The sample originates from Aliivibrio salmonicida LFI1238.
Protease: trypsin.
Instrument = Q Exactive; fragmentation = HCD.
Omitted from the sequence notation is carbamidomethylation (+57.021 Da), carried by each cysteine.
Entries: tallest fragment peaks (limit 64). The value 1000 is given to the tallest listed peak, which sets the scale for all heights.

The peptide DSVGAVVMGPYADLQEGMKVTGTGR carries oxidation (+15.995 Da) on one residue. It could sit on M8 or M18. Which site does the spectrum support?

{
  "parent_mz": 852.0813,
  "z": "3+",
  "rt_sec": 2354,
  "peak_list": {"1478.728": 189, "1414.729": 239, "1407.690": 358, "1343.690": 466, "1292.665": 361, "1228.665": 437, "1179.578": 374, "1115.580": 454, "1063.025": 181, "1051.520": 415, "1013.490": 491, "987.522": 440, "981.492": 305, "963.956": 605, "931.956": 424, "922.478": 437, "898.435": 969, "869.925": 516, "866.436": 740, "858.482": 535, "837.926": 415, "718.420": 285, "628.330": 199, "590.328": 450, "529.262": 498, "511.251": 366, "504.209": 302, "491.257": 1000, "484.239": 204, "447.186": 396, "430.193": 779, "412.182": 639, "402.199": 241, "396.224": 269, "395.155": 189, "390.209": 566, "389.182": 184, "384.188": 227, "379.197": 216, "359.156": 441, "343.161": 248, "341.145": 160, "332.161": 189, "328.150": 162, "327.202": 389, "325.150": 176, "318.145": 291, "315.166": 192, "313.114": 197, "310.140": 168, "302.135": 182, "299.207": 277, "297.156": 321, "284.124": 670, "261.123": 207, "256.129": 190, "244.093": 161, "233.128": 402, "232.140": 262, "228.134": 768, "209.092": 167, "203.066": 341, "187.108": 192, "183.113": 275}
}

The modification is on M18: DSVGAVVMGPYADLQEGM(ox)KVTGTGR. y16 2+ at 869.925, y17 2+ at 898.435 and y9 at 922.478 can be matched with the modification on M18, but not with it on M8.

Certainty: firm, 99%
Explained peaks: 491.257 -> y5; 898.435 -> y17 2+; 430.193 -> b5; 228.134 -> VGA internal; 866.436 -> y17-CH4SO 2+; 284.124 -> b3-H2O; 412.182 -> b5-H2O; 963.956 -> y18 2+; 390.209 -> y4; 858.482 -> y9-CH4SO; 869.925 -> y16 2+; 529.262 -> b6; 1013.490 -> y19 2+; 1343.690 -> y13-CH4SO; 1115.580 -> y11-CH4SO; 590.328 -> y6; 359.156 -> b4; 987.522 -> y10-CH4SO; 922.478 -> y9; 1228.665 -> y12-CH4SO; 931.956 -> y18-CH4SO 2+; 837.926 -> y16-CH4SO 2+; 1051.520 -> y10; 233.128 -> PY-CO internal; 447.186 -> PYAD internal; 327.202 -> VGAV internal; 1179.578 -> y11; 511.251 -> b6-H2O; 1292.665 -> y12; 1407.690 -> y13; 203.066 -> b2; 981.492 -> y19-CH4SO 2+; 318.145 -> GPY internal; 718.420 -> y7; 232.140 -> y2; 402.199 -> a5; 1414.729 -> y14-CH4SO; 261.123 -> PY internal; 628.330 -> b7; 187.108 -> SV internal; 315.166 -> SVGA internal; 332.161 -> PYA internal; 1478.728 -> y14; 389.182 -> GPYA internal; 302.135 -> b3; 1063.025 -> y20 2+; 341.145 -> b4-H2O